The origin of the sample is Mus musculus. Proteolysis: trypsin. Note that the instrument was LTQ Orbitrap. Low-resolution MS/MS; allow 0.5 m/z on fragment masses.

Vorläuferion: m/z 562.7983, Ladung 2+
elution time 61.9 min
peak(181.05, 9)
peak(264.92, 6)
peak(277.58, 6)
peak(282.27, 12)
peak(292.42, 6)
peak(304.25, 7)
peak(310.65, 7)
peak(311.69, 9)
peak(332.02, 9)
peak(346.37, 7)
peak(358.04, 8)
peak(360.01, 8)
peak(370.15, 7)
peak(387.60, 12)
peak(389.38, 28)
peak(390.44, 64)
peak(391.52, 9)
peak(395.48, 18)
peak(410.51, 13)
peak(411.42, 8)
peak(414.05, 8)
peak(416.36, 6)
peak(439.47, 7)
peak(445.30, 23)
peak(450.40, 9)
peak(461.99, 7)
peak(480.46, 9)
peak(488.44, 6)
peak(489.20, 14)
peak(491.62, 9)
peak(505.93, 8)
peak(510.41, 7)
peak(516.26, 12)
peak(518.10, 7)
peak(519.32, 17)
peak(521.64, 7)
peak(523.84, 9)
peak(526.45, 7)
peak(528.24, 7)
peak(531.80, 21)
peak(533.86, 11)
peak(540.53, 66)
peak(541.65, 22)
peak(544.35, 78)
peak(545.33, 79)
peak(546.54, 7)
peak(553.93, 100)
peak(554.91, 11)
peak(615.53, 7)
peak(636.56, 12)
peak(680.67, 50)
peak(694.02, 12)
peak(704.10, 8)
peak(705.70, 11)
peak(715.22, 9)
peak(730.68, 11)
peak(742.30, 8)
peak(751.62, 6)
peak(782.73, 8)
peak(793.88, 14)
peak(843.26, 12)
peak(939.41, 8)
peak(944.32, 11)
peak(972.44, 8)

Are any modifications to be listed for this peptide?
Yes. Modification(s): a heavy SILAC label on R10.

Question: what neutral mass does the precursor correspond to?
Applying (m/z − 1.00728) × 2 yields 1123.582 Da.

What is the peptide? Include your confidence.
SDELLGDLTR(+6) - very strong, 99%

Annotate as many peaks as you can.
181.05 → y1
282.27 → y2
304.25 → a3
332.02 → b3 or y6-H2O 2+
395.48 → y3
445.30 → b4
461.99 → y8 2+
510.41 → y4
540.53 → b5-H2O
541.65 → b5-H2O 13C
553.93 → precursor-H2O 2+
615.53 → b6
680.67 → y6

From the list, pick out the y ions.
y1, y2, y3, y4, y6 and y8.

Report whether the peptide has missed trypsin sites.
None were missed.

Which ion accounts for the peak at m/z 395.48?
m/z: 395.48 | Ion: y3 | Description: the last 3 residues (LTR), charge 1+

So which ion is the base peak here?
m/z 553.93 corresponds to precursor-H2O 2+, i.e. the whole peptide after loss of water.